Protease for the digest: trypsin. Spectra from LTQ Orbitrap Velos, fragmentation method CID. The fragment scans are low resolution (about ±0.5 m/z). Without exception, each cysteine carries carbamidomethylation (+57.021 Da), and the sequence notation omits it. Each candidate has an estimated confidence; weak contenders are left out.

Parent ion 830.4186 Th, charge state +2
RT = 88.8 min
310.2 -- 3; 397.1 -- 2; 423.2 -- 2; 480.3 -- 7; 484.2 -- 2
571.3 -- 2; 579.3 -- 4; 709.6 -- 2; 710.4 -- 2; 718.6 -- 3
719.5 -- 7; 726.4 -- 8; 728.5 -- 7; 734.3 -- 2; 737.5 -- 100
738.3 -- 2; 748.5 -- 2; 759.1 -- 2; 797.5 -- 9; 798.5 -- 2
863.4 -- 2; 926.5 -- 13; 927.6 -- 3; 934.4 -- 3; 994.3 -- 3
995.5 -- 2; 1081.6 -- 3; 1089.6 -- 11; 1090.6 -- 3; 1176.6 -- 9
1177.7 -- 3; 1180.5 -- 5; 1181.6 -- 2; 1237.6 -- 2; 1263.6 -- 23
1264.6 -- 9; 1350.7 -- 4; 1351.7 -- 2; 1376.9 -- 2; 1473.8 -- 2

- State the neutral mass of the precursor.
  In daltons, 1658.823, from (m/z − 1.00728) × 2.

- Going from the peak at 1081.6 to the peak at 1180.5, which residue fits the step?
  A gap of 98.9 fits valine (V), residue mass 99.1.

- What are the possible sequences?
  - GEPISSYEAFVGIYK [0.99]

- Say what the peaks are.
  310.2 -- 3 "y2"; 397.1 -- 2 "?"; 423.2 -- 2 "y3"; 480.3 -- 7 "y4"; 484.2 -- 2 "b5"
571.3 -- 2 "b6"; 579.3 -- 4 "y5"; 709.6 -- 2 "?"; 710.4 -- 2 "?"; 718.6 -- 3 "?"
719.5 -- 7 "?"; 726.4 -- 8 "y6"; 728.5 -- 7 "y13-H2O++"; 734.3 -- 2 "b7"; 737.5 -- 100 "y13++"
738.3 -- 2 "?"; 748.5 -- 2 "?"; 759.1 -- 2 "?"; 797.5 -- 9 "y7"; 798.5 -- 2 "y7 isotope"
863.4 -- 2 "b8"; 926.5 -- 13 "y8"; 927.6 -- 3 "y8 isotope"; 934.4 -- 3 "b9"; 994.3 -- 3 "?"
995.5 -- 2 "?"; 1081.6 -- 3 "b10"; 1089.6 -- 11 "y9"; 1090.6 -- 3 "y9 isotope"; 1176.6 -- 9 "y10"
1177.7 -- 3 "y10 isotope"; 1180.5 -- 5 "b11"; 1181.6 -- 2 "b11 isotope"; 1237.6 -- 2 "b12"; 1263.6 -- 23 "y11"
1264.6 -- 9 "y11 isotope"; 1350.7 -- 4 "b13"; 1351.7 -- 2 "b13 isotope"; 1376.9 -- 2 "?"; 1473.8 -- 2 "y13"

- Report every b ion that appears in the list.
  b5, b6, b7, b8, b9, b10, b11, b12 and b13.